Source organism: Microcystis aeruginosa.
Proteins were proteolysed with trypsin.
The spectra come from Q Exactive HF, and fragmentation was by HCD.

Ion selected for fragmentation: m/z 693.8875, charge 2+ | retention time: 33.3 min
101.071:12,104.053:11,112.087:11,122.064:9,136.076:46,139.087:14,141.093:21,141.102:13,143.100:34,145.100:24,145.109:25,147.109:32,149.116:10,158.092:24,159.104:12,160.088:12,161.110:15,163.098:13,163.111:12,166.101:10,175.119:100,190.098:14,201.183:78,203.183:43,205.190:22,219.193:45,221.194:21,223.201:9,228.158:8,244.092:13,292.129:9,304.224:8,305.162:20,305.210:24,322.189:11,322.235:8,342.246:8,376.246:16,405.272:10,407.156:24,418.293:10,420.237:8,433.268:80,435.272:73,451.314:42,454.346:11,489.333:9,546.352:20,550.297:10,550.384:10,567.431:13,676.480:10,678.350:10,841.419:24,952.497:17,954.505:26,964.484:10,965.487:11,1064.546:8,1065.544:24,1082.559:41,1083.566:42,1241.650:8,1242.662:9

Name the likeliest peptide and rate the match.
1) [iTRAQ8plex]-QIYQDIFR: 0.99

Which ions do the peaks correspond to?
175.119 [y1 +R] | 322.189 [y2 +F] | 435.272 [y3 +I] | 550.297 [y4 +D] | 678.350 [y5 +Q] | 841.419 [y6 +Y] | 954.505 [y7 +I] | 433.268 [b1 +[iTRAQ8plex]-Q] | 546.352 [b2 +I] | 952.497 [b5 +YQD] | 158.092 [y1-NH3] | 305.162 [y2-NH3] | 405.272 [a1] | 407.156 [int YQD] | 101.071 [imm. Q] | 112.087 [imm. R-NH3] | 136.076 [imm. Y] | 305.210 [cleaved tag]

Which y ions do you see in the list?
y1, y2, y3, y4, y5, y6 and y7.

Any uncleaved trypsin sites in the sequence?
None were missed.

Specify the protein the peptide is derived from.
Putative restriction endonuclease domain-containing protein (MAE_19770, B0JXH2), residues 129 to 136 (shared; other genes: 1).

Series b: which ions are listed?
b1, b2 and b5.